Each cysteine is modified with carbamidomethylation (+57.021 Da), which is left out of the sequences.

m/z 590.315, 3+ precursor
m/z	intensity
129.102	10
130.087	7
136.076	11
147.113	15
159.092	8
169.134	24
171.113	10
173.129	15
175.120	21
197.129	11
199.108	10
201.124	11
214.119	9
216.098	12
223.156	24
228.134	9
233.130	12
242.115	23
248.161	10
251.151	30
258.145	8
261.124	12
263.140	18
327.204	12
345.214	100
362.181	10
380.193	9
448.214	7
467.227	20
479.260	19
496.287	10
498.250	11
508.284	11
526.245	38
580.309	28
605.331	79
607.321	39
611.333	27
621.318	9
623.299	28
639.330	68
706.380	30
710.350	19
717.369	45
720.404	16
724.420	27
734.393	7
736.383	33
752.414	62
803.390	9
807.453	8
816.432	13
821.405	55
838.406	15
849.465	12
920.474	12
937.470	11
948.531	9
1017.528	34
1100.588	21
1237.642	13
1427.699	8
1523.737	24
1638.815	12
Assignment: IGSMHLLPVN(+0.98)TPYPTK (0.99)
Modifications: deamidation on N10
Elemental formula: C81H129N19O23S
Protein: Biotin carboxylase (SMACR_09567, A0A8S8ZG96)
Protein positions: 1496-1511
Precursor neutral mass: 1767.923 Da
Order taken from the database: I1-G2, M4-H5, P12-Y13
Marked peaks:
129.102	10	y1-18
130.087	7	y1-17
136.076	11	imm. Y
147.113	15	y1
159.092	8	unassigned
169.134	24	int PV-28
171.113	10	b2
173.129	15	unassigned
175.120	21	unassigned
197.129	11	int PV
199.108	10	int TP
201.124	11	unassigned
214.119	9	unassigned
216.098	12	unassigned
223.156	24	int HL-28
228.134	9	unassigned
233.130	12	int PY-28
242.115	23	unassigned
248.161	10	y2
251.151	30	int HL
258.145	8	b3
261.124	12	int PY
263.140	18	unassigned
327.204	12	y3-18
345.214	100	y3
362.181	10	unassigned
380.193	9	unassigned
448.214	7	unassigned
467.227	20	unassigned
479.260	19	unassigned
496.287	10	unassigned
498.250	11	a5
508.284	11	unassigned
526.245	38	b5
580.309	28	unassigned
605.331	79	y5
607.321	39	unassigned
611.333	27	a6
621.318	9	b6-18
623.299	28	unassigned
639.330	68	b6
706.380	30	y6
710.350	19	unassigned
717.369	45	unassigned
720.404	16	unassigned
724.420	27	a7
734.393	7	unassigned
736.383	33	unassigned
752.414	62	b7
803.390	9	y7-18
807.453	8	unassigned
816.432	13	unassigned
821.405	55	y7
838.406	15	unassigned
849.465	12	b8
920.474	12	y8
937.470	11	unassigned
948.531	9	b9
1017.528	34	y9
1100.588	21	unassigned
1237.642	13	unassigned
1427.699	8	unassigned
1523.737	24	unassigned
1638.815	12	y15-17

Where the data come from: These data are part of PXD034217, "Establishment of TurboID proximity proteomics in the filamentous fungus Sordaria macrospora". Derived from Sordaria macrospora. The protease here was trypsin. MS used: Q Exactive HF. Fragment m/z values are singly charged equivalents where a charge could be assigned, and as recorded otherwise.